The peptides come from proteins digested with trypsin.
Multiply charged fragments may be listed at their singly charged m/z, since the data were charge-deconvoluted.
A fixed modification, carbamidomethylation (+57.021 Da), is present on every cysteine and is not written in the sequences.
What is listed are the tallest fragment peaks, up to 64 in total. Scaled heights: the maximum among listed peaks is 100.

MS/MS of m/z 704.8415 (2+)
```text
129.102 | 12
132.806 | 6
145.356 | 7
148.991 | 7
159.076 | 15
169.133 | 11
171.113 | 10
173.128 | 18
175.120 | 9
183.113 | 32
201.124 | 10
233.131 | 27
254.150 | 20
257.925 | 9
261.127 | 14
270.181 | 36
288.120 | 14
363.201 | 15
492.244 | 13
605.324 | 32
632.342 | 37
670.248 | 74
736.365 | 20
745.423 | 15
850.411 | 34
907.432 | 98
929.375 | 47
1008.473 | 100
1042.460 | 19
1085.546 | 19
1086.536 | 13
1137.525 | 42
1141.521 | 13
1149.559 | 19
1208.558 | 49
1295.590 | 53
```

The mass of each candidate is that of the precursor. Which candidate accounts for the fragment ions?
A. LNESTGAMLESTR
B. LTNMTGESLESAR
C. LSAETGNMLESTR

C - LSAETGNMLESTR.

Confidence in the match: very strong, 99%
Fragment ions:
SA internal: 159.076
a2: 173.128
y1: 175.120
b2-H2O: 183.113
b2: 201.124
b3-H2O: 254.150
SAE internal: 288.120
y3: 363.201
y4: 492.244
y5: 605.324
y6: 736.365
y7: 850.411
y8: 907.432
y9: 1008.473
y10: 1137.525
y11: 1208.558
y12: 1295.590